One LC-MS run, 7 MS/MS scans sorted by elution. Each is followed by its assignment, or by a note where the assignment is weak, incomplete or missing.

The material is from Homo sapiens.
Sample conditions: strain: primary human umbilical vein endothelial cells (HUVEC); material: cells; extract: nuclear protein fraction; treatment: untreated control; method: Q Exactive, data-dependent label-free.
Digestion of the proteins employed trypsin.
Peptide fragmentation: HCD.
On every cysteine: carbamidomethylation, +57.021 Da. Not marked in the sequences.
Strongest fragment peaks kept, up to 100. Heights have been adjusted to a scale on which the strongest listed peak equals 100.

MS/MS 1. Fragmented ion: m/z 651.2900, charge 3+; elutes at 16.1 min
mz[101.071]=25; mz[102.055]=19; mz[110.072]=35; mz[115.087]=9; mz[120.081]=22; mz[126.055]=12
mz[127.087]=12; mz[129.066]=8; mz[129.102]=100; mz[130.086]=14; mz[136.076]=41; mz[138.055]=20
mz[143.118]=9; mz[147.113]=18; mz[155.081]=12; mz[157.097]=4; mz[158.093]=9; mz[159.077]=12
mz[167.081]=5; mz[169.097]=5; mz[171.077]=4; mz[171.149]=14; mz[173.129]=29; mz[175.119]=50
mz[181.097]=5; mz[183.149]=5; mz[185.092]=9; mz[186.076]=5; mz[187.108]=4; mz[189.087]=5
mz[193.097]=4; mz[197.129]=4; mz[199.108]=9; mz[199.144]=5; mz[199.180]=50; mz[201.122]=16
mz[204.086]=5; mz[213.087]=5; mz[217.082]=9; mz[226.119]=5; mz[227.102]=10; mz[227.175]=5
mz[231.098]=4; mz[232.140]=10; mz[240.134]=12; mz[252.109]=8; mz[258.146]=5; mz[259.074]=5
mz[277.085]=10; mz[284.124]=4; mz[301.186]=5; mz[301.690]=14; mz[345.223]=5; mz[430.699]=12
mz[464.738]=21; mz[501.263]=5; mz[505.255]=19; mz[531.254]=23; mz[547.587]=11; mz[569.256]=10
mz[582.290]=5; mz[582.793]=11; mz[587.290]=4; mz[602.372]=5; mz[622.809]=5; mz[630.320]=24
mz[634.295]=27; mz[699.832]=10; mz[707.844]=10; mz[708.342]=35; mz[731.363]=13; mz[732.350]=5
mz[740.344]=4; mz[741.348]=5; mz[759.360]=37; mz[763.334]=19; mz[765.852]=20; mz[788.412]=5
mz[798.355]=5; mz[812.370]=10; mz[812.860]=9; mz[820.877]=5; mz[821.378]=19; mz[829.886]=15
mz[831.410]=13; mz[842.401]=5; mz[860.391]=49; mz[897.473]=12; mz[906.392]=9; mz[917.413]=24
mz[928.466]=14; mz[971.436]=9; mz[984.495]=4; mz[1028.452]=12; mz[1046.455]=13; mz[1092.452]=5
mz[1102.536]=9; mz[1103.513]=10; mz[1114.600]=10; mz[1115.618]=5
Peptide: TGRSEVEM[+15.9949]EGPEECLGR [confident, 99%]
Peaks accounted for: {"175.119": "y1", "232.140": "y2", "345.223": "y3", "505.255": "y4", "634.295": "y5", "763.334": "y6", "860.391": "y7", "430.699": "y7++", "917.413": "y8", "1046.455": "y9", "159.077": "b2", "158.093": "b3++", "531.254": "b5", "630.320": "b6", "759.360": "b7", "906.392": "b8", "1092.452": "b10", "1028.452": "y9-H2O", "193.097": "b4-NH3++", "741.348": "b7-H2O", "842.401": "b8-CH4SO", "971.436": "b9-CH4SO", "731.363": "a7", "284.124": "int. EGP", "102.055": "immonium E"}

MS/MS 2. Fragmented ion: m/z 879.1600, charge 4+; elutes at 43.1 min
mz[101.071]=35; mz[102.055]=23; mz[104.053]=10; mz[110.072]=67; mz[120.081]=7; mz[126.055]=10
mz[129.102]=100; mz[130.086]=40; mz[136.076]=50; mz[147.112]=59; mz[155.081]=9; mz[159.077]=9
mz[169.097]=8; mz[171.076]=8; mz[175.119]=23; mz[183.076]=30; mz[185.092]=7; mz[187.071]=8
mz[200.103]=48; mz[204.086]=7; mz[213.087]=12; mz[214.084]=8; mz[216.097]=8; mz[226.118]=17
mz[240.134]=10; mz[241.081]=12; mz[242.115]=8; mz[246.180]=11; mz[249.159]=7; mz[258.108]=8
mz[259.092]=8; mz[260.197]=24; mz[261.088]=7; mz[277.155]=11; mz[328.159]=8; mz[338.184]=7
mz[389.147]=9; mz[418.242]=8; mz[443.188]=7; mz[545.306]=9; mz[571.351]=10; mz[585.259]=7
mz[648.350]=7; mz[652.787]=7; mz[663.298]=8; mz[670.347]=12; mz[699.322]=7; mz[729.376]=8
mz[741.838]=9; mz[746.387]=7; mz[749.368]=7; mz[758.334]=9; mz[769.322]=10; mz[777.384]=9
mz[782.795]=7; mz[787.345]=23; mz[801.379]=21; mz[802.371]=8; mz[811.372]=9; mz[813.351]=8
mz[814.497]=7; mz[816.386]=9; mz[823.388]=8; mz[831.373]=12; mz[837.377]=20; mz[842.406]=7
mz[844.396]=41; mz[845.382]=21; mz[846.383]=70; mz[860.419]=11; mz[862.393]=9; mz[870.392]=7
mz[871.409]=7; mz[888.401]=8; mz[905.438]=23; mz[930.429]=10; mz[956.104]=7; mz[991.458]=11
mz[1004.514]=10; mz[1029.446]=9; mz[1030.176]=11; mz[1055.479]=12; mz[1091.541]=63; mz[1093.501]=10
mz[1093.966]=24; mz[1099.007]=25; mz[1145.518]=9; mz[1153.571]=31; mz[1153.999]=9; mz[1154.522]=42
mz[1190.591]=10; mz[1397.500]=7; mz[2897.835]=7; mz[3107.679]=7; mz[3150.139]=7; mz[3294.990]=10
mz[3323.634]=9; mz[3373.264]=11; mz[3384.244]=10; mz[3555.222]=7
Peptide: AQQDKVMETSAQSSGDHQEQ[+0.9840]HVSVQEMQELK [likely, 75%]; alternatively AQQDKVMETSAQSSGDHQ[+0.9840]EQHVSVQEMQELK [unlikely, 10%]; alternatively AQQDKVMETSAQSSGDHQEQHVSVQEMQELK isolated at M+1 [unlikely, 5%]
Peaks accounted for for the first candidate: {"147.112": "y1", "260.197": "y2", "648.350": "y5", "777.384": "y6", "905.438": "y7", "1004.514": "y8", "1091.541": "y9", "1190.591": "y10", "1055.479": "y18++", "1099.007": "y19++", "200.103": "b2", "328.159": "b3", "443.188": "b4", "670.347": "b6", "801.379": "b7", "930.429": "b8", "1029.446": "b19++", "1093.966": "b20++", "837.377": "b23+++", "870.392": "b24+++", "956.104": "b26+++", "129.102": "y1-H2O", "130.086": "y1-NH3", "888.401": "y7-NH3", "1154.522": "y20-NH3++", "183.076": "b2-NH3", "1153.999": "b21-NH3++", "389.147": "int. QEM", "101.071": "immonium Q", "102.055": "immonium E", "104.053": "immonium M", "110.072": "immonium H"}

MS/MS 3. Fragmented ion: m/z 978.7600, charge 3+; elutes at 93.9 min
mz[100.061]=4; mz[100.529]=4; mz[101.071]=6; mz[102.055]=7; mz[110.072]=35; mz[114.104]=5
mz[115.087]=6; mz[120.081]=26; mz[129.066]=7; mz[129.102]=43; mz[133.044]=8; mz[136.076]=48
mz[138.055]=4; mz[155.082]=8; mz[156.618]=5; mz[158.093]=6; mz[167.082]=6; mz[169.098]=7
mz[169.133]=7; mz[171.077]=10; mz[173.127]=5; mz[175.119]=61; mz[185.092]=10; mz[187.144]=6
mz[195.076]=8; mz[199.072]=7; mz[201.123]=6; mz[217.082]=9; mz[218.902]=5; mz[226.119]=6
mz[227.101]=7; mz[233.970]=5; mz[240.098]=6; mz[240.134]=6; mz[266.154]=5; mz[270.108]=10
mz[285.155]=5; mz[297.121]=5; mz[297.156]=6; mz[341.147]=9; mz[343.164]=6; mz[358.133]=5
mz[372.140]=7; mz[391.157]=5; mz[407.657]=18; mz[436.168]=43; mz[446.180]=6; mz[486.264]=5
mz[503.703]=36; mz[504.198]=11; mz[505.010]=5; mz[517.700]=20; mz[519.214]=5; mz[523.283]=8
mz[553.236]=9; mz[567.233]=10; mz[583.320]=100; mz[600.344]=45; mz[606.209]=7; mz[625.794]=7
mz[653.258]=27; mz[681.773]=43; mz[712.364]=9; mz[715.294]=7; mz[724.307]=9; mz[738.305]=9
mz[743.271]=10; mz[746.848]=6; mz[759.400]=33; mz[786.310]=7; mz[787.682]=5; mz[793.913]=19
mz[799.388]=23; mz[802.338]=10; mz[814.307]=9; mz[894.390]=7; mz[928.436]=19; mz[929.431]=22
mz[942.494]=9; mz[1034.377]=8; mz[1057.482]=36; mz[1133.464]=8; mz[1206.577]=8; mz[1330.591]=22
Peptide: RCECHAGYVGDGLQCLEESEPPVDR isolated at M+1 [probable, 90%]
Peaks accounted for: {"175.119": "y1", "486.264": "y4", "583.320": "y5", "712.364": "y6", "799.388": "y7", "928.436": "y8", "1057.482": "y9", "1330.591": "y11", "446.180": "b3", "606.209": "b4", "743.271": "b5", "372.140": "b5++", "814.307": "b6", "407.657": "b6++", "436.168": "b7++", "1034.377": "b8", "517.700": "b8++", "1133.464": "b9", "567.233": "b9++", "653.258": "b11++", "681.773": "b12++", "738.305": "b13++", "802.338": "b14++", "158.093": "y1-NH3", "786.310": "a6", "129.066": "int. AG", "199.072": "int. ES-H2O", "217.082": "int. ES", "227.101": "int. EP", "101.071": "immonium Q", "102.055": "immonium E", "110.072": "immonium H", "133.044": "immonium C(cam)", "136.076": "immonium Y"}

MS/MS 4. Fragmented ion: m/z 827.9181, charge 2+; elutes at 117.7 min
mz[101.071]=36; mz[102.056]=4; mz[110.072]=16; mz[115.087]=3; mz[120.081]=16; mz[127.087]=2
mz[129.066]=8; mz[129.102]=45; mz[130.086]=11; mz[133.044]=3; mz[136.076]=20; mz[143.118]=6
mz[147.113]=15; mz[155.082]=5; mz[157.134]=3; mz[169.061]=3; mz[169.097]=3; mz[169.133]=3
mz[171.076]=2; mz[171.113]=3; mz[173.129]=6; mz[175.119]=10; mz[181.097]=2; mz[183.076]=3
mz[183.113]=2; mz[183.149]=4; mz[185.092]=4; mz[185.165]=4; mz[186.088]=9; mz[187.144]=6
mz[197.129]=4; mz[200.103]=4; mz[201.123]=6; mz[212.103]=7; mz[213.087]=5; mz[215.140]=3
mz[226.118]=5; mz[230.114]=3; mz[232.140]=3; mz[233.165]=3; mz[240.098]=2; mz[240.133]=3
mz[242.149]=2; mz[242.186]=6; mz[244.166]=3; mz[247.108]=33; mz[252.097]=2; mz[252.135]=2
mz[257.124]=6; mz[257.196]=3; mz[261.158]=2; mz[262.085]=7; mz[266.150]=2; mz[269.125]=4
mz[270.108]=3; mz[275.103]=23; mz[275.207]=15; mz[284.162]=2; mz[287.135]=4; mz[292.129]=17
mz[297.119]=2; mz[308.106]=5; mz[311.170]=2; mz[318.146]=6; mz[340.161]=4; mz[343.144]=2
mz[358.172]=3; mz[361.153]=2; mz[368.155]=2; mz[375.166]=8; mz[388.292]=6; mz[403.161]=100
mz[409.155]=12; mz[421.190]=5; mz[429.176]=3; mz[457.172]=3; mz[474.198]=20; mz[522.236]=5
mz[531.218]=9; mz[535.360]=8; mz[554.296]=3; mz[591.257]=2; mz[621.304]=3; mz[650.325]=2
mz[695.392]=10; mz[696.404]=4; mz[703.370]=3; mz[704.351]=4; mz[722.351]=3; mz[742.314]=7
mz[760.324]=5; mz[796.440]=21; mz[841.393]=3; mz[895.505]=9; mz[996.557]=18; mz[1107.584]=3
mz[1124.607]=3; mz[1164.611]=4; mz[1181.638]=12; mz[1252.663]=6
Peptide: [-17.0265]-QYQAGQTVTCFLKK [confident, 99%]
Peaks accounted for: {"147.113": "y1", "275.207": "y2", "388.292": "y3", "535.360": "y4", "695.392": "y5", "796.440": "y6", "895.505": "y7", "996.557": "y8", "1124.607": "y9", "1181.638": "y10", "1252.663": "y11", "275.103": "b2", "403.161": "b3", "474.198": "b4", "531.218": "b5", "760.324": "b7", "129.102": "y1-H2O", "130.086": "y1-NH3", "257.196": "y2-H2O", "1107.584": "y9-NH3", "554.296": "y9-NH3++", "1164.611": "y10-NH3", "457.172": "b4-NH3", "742.314": "b7-H2O", "841.393": "b8-H2O", "247.108": "a2", "375.166": "a3", "129.066": "int. AG", "173.129": "int. TV-CO", "183.113": "int. TV-H2O", "186.088": "int. GQ", "200.103": "int. QA", "201.123": "int. TV", "212.103": "int. QT-H2O", "230.114": "int. QT", "233.165": "int. FL-CO", "242.186": "int. LK", "257.124": "int. QAG", "261.158": "int. FL", "262.085": "int. TC", "269.125": "int. GQT-H2O", "287.135": "int. GQT", "292.129": "int. YQ", "308.106": "int. CF", "343.144": "int. VTC-H2O", "358.172": "int. AGQT", "361.153": "int. VTC", "409.155": "int. TCF", "421.190": "int. CFL", "522.236": "int. TCFL", "101.071": "immonium Q", "120.081": "immonium F", "133.044": "immonium C(cam)", "136.076": "immonium Y"}

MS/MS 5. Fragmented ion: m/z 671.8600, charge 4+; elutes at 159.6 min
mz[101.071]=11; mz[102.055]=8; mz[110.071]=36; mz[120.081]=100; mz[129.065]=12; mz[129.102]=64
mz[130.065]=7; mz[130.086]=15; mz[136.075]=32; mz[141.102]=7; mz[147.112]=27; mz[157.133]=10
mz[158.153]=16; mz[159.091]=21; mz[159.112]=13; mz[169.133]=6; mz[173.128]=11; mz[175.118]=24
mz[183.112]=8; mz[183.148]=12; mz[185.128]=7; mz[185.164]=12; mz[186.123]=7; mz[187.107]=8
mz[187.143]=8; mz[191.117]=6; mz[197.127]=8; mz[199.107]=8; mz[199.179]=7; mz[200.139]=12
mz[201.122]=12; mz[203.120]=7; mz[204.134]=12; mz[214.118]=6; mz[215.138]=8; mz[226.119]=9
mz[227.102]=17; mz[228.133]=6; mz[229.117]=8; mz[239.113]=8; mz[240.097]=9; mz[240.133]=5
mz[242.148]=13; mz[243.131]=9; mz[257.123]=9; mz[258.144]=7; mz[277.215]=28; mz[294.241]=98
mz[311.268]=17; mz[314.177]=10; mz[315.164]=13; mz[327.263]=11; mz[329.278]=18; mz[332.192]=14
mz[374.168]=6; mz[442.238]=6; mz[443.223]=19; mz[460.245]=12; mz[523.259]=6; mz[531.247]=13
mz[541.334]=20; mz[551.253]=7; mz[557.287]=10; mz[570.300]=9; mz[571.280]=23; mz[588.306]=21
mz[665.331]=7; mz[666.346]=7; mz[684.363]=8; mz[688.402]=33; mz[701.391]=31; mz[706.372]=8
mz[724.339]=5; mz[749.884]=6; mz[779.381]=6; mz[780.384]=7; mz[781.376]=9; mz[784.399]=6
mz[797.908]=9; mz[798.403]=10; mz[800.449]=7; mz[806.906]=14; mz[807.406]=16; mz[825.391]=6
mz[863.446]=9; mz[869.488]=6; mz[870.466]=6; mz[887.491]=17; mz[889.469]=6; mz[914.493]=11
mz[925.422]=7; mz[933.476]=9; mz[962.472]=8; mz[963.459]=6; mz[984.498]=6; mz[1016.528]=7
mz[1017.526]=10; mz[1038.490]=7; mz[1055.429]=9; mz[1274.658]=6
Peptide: KALEVFPEFAAAHSNLASVLQQQGK isolated at M+1 [probable, 90%]
Peaks accounted for: {"147.112": "y1", "204.134": "y2", "332.192": "y3", "460.245": "y4", "588.306": "y5", "701.391": "y6", "800.449": "y7", "887.491": "y8", "200.139": "b2", "541.334": "b5", "688.402": "b6", "914.493": "b8", "1274.658": "b12", "706.372": "b13++", "749.884": "b14++", "806.906": "b15++", "863.446": "b16++", "129.102": "y1-H2O", "130.086": "y1-NH3", "186.123": "y2-H2O", "187.107": "y2-NH3", "315.164": "y3-NH3", "442.238": "y4-H2O", "443.223": "y4-NH3", "571.280": "y5-NH3", "684.363": "y6-NH3", "869.488": "y8-H2O", "870.466": "y8-NH3", "183.112": "b2-NH3", "797.908": "b15-H2O++", "798.403": "b15-NH3++", "933.476": "b18-H2O++", "214.118": "int. AAA", "240.133": "int. ASV-H2O", "258.144": "int. ASV", "374.168": "int. FPE", "101.071": "immonium Q", "102.055": "immonium E", "110.071": "immonium H", "120.081": "immonium F", "807.406": "b15++ iso1"}

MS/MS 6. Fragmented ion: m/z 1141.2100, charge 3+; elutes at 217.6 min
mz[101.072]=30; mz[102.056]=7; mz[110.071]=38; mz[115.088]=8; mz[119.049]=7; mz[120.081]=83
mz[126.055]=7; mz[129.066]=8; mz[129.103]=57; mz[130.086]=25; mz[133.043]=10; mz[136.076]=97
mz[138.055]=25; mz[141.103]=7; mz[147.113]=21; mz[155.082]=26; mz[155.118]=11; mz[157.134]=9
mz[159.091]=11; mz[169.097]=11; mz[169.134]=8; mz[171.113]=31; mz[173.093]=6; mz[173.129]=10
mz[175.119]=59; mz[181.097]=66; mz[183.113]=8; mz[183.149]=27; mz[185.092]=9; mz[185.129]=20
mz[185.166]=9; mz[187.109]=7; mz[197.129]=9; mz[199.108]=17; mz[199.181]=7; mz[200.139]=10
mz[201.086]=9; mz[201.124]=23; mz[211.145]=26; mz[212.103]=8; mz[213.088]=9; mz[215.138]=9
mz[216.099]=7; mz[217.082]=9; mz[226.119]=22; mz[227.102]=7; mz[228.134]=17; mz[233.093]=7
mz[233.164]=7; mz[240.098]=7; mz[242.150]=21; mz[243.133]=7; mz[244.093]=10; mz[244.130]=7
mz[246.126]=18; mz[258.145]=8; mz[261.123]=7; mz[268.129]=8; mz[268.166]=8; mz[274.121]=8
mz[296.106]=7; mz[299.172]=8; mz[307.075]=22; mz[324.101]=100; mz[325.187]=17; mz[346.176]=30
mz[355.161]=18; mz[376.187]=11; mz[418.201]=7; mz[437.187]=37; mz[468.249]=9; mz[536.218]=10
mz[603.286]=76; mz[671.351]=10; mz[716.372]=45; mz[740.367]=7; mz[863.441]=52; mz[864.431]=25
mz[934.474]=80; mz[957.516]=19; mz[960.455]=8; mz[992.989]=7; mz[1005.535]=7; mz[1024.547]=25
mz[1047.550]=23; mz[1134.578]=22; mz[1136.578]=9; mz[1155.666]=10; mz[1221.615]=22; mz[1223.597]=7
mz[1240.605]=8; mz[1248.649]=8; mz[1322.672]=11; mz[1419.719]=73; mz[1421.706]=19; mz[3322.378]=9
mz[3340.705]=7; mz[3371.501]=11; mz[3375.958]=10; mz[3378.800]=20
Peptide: YCIFDLATGKAEQENNFPTSSIAFLGQNER isolated at M+1 [likely, 75%]; alternatively YCIFDLATGKAEQEN[+0.9840]NFPTSSIAFLGQNER [unlikely, 5%]; alternatively YCIFDLATGKAEQENN[+0.9840]FPTSSIAFLGQNER [unlikely, 5%]
Peaks accounted for for the first candidate: {"175.119": "y1", "418.201": "y3", "603.286": "y5", "716.372": "y6", "863.441": "y7", "934.474": "y8", "1047.550": "y9", "1134.578": "y10", "1221.615": "y11", "1322.672": "y12", "1419.719": "y13", "324.101": "b2", "437.187": "b3", "1240.605": "b11", "1223.597": "b11-NH3", "296.106": "a2", "155.082": "int. AT-H2O", "157.134": "int. LA-CO", "171.113": "int. LG", "173.093": "int. AT", "173.129": "int. SI-CO", "181.097": "int. PT-H2O", "183.113": "int. SI-H2O", "185.129": "int. LA", "199.108": "int. PT", "200.139": "int. KA", "201.086": "int. AE", "201.124": "int. SI", "216.099": "int. EN-CO", "244.093": "int. EN", "246.126": "int. CI-CO", "274.121": "int. CI", "299.172": "int. LGQ", "346.176": "int. FPT", "376.187": "int. IFD", "536.218": "int. CIFD", "101.072": "immonium Q", "102.056": "immonium E", "120.081": "immonium F", "133.043": "immonium C(cam)", "136.076": "immonium Y"}

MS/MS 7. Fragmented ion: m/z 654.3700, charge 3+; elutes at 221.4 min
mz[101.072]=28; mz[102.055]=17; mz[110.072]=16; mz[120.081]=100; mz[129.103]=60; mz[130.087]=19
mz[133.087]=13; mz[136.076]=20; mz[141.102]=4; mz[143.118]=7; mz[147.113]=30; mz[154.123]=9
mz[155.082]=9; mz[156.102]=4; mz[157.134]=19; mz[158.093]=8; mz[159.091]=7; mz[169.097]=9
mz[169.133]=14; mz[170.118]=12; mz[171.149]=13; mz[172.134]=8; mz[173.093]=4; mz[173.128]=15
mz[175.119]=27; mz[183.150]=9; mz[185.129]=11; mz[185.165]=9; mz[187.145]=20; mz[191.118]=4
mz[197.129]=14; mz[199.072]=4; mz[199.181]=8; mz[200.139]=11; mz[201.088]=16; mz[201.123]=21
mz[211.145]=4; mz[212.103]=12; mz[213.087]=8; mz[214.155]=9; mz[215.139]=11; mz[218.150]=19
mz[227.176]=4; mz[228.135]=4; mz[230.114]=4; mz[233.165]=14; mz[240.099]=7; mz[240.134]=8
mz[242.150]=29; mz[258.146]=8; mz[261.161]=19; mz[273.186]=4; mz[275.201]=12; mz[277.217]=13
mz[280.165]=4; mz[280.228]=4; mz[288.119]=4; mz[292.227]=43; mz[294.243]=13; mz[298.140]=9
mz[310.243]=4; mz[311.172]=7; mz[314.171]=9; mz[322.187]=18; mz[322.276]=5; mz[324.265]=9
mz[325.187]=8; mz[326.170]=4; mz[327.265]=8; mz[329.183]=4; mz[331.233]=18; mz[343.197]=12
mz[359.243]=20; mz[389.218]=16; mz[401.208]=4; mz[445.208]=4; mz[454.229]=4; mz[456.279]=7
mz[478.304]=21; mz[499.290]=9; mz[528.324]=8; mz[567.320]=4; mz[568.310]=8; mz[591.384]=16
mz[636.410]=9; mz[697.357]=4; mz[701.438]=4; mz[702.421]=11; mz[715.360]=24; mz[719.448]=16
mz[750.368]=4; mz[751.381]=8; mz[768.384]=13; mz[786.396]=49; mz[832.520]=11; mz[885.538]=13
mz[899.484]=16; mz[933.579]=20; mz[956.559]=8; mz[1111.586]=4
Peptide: KEQLSEALQ[+0.9840]TIQLFLAK [probable, 95%]
Peaks accounted for: {"147.113": "y1", "218.150": "y2", "331.233": "y3", "478.304": "y4", "591.384": "y5", "719.448": "y6", "832.520": "y7", "933.579": "y8", "258.146": "b2", "499.290": "b4", "715.360": "b6", "786.396": "b7", "899.484": "b8", "129.103": "y1-H2O", "130.087": "y1-NH3", "200.139": "y2-H2O", "201.123": "y2-NH3", "702.421": "y6-NH3", "240.134": "b2-H2O", "568.310": "b5-H2O", "697.357": "b6-H2O", "768.384": "b7-H2O", "288.119": "int. SEA", "311.172": "int. QLS-H2O", "314.171": "int. EAL", "325.187": "int. TIQ-H2O", "329.183": "int. QLS", "343.197": "int. TIQ", "389.218": "int. QLF", "456.279": "int. TIQL", "101.072": "immonium Q", "102.055": "immonium E", "120.081": "immonium F"}